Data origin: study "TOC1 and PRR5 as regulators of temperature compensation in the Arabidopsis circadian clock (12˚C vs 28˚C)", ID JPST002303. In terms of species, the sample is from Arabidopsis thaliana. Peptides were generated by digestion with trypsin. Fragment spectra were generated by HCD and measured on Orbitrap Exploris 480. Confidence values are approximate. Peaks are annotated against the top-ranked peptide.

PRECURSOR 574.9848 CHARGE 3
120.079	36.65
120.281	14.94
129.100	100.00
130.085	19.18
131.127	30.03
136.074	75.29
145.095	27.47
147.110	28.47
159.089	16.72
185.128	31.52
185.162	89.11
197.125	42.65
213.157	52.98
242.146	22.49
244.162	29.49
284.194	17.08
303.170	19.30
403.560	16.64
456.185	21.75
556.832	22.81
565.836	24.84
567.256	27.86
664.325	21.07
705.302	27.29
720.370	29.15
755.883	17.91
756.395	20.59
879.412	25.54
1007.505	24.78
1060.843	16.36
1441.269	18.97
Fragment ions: 147.11 y1 | 145.10 y3(2+) | 879.41 y8 | 1007.51 y9 | 720.37 y13(2+) | 755.88 y14(2+) | 213.16 b2 | 284.19 b3 | 129.10 y1-H2O | 130.09 y1-NH3 | 185.16 a2 | 185.13 LA internal | 242.15 ALG internal | 120.08 immonium F | 136.07 immonium Y
Possible peptides:
1) VLALGYVKQEFADAAK [fairly confident, 90%]
Modifications: none; Molecular formula: C80H127N19O23; Monoisotopic mass: 1721.9352 Da; Error: -1.5 ppm; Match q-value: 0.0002; Protein match: Gamma-glutamyl peptidase 1 (GGP1, Q9M0A7); Neutral mass: 1721.933 Da; Residues the ladder does not order: V1-L2, L4-V7, Q9-D13